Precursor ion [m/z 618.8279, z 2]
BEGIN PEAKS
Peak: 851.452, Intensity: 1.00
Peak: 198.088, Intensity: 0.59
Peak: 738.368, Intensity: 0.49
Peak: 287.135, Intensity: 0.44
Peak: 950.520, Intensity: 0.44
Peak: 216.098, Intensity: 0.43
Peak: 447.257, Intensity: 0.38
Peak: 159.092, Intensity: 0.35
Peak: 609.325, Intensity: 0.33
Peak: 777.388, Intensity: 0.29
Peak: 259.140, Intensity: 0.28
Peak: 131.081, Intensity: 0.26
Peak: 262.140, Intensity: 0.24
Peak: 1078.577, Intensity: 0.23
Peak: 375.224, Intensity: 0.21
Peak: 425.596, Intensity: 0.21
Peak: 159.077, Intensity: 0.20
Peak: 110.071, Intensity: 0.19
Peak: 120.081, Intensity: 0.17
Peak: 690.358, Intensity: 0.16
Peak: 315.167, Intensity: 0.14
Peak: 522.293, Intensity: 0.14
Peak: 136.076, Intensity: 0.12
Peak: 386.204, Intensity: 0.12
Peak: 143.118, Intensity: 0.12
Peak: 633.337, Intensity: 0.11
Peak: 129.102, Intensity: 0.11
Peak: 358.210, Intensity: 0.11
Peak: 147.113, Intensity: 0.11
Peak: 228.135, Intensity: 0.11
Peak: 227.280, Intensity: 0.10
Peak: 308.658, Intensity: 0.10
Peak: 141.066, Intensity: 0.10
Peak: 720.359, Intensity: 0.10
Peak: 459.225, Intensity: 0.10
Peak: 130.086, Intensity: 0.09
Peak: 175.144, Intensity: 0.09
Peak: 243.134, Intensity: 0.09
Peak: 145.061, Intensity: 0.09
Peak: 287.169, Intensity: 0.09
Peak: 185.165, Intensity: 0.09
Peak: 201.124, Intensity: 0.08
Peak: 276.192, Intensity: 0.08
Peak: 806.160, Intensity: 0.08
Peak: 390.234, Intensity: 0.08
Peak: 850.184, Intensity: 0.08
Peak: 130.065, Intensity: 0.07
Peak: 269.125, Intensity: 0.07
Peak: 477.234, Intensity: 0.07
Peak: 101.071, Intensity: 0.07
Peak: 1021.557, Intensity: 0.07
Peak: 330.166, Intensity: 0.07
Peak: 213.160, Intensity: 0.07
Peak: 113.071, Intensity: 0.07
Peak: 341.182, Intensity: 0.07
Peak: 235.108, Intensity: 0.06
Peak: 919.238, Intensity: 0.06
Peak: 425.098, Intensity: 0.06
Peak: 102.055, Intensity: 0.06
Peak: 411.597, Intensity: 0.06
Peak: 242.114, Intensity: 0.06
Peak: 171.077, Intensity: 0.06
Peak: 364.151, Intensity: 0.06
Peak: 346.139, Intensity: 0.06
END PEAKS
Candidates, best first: {"ASGAVIESFLDK": 0.99}
Elemental formula: C55H89N13O19; Cleavages seen: 10 of 11; Neutral mass: 1235.641 Da; Peptide ends: one end was not made by the enzyme; Order not shown by the fragments: A1-S2
Interpreted peaks:
102.055	E immonium
120.081	F immonium
129.102	y1-H2O
130.086	y1-NH3
131.081	a2
141.066	b2-H2O
145.061	int SG
147.113	y1
159.077	b2
185.165	int VI-CO
198.088	b3-H2O
213.160	int VI
216.098	b3
228.135	int GAV
235.108	int SF
243.134	int IE
259.140	a4
262.140	y2
269.125	b4-H2O
287.135	b4
315.167	int SGAV
330.166	int IES
346.139	int ESF-H2O
358.210	a5
364.151	int ESF
375.224	y3
386.204	b5
477.234	int IESF
522.293	y4
609.325	y5
720.359	y6-H2O
738.368	y6
851.452	y7
950.520	y8
1021.557	y9
1078.577	y10

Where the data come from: Proteins were proteolysed with trypsin. Method used for fragmentation: HCD.